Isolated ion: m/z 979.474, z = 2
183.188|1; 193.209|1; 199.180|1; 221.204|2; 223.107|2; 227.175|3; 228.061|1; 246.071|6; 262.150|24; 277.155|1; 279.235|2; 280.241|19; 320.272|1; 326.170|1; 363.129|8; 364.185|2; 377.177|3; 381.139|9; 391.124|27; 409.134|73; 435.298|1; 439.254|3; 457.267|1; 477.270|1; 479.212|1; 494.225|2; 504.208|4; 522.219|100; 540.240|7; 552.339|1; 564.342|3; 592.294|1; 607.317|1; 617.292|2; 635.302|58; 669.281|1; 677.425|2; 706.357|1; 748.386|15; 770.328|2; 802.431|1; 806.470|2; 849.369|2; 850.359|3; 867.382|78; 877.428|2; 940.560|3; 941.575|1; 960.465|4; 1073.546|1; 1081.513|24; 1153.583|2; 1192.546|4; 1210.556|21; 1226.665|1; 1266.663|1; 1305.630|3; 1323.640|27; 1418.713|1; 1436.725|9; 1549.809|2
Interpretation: (carb)-DSYLILETLPTEYDSR [confident, 99%]
Modified residues: carbamylation on the N-terminus
Formula: C86H132N20O32
Monoisotopic mass: 1956.9317 Da
Backbone bonds with an ion: 12 of 15
Taxon: Homo sapiens
Neutral mass: 1956.933 Da
Matched peaks: {"y2": 262.15, "y3": 377.18, "y4": 540.24, "y5": 669.28, "y6": 770.33, "y7": 867.38, "y9": 1081.51, "y10": 1210.56, "y11": 1323.64, "y12": 1436.73, "y13": 1549.81, "b2": 246.07, "b3": 409.13, "b4": 522.22, "b5": 635.30, "b6": 748.39, "b7": 877.43, "b12": 1418.71, "y7-H2O": 849.37, "y7-NH3": 850.36, "y10-H2O": 1192.55, "y11-H2O": 1305.63, "b2-H2O": 228.06, "b3-H2O": 391.12, "b4-H2O": 504.21, "b5-H2O": 617.29, "b8-H2O": 960.47, "b9-H2O": 1073.55, "a3": 381.14, "a4": 494.23, "internal-LI-CO": 199.18, "internal-LI": 227.18, "internal-YL": 277.16, "internal-SYL": 364.19, "internal-ILET": 457.27, "internal-SYLI": 477.27}

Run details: Source species: Homo sapiens. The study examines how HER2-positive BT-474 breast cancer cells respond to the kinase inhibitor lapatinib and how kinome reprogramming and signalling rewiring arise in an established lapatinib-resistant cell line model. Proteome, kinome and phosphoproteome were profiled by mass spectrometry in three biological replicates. Recorded for this sample: strain: BT-474; material: cultured breast cancer cells; extract: full proteome, hydrophilic strong anion exchange fractionation; fraction: 23. Digestion protease: trypsin. Dissociation method: HCD.